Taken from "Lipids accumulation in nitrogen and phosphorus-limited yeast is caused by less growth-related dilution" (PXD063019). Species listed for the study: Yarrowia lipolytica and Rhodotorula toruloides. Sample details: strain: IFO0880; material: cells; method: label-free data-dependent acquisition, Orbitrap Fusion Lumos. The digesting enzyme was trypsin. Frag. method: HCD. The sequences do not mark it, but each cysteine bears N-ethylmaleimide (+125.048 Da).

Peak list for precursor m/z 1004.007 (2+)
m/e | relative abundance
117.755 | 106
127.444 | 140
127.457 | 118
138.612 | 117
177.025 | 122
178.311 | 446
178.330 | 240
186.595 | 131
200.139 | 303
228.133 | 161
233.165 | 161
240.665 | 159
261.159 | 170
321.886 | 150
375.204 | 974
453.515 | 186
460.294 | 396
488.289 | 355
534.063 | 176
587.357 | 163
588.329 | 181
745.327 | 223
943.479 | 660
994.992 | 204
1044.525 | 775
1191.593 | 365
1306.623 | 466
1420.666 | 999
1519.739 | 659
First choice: LFNIVNDFTPEEEAQIK (confidence 0.99)
Modified residues: none
Elemental formula: C91H139N21O30
Theoretical neutral mass: 2005.9997 Da
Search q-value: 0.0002
Observed mass: 2005.999 Da
Stretches of unproven order: L1-F2, P10-K17
Peak labels: 1420.666 (y12), 375.204 (b3), 1044.525 (y9), 943.479 (y8), 1519.739 (y13), 1306.623 (y11), 460.294 (a4), 1191.593 (y10), 488.289 (b4), 200.139 (int. NI-CO), 261.159 (b2), 587.357 (b5), 233.165 (a2), 228.133 (int. NI)